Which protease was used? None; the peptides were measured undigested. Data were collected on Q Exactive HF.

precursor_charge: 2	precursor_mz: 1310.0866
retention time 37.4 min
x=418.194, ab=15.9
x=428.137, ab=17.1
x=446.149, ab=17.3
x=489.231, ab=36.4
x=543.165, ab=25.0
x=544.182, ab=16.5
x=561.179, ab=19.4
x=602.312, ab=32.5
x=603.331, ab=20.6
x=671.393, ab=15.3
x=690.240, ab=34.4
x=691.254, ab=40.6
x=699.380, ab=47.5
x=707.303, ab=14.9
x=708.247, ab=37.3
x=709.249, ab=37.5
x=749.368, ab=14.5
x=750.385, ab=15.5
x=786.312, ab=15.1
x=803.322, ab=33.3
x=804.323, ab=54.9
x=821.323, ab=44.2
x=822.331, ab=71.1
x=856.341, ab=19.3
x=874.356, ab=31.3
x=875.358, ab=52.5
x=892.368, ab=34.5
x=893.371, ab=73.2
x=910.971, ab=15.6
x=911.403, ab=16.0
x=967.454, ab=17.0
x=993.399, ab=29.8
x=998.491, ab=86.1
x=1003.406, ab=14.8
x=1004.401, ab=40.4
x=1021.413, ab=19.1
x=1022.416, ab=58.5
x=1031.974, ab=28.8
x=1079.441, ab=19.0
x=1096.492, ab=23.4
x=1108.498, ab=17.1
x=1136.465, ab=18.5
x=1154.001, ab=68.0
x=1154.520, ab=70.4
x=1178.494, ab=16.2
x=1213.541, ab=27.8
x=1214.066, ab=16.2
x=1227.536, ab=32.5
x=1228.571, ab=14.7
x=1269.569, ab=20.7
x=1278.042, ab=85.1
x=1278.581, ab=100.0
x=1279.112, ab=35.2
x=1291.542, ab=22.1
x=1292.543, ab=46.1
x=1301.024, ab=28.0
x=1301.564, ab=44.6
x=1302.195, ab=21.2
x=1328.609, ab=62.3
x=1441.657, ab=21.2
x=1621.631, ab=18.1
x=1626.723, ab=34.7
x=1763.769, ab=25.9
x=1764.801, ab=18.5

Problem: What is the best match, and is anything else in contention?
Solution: SLDRNLPSDSQDLGQHGLEEDFM(+15.99) (prob. 99%)

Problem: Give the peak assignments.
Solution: y3 at 428.137, int. DSQD at 446.149, b6 at 699.380, y7 at 856.341, b18++ at 967.454, y8 at 993.399, b9 at 998.491, b19++ at 1031.974, b20++ at 1096.492, b21++ at 1154.001, b21++ iso1 at 1154.520, y10 at 1178.494, b11 at 1213.541, b22++ at 1227.536, y11 at 1291.542, parent-H2O++ at 1301.024, parent-NH3++ at 1301.564, b12 at 1328.609, b13 at 1441.657, y14 at 1621.631, b15 at 1626.723, b16 at 1763.769, b16 iso1 at 1764.801

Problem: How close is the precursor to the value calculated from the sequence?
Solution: With a calculated m/z of 1310.0850, the error comes to +1.2 ppm.

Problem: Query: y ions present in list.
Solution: y3, y7, y8, y10, y11 and y14.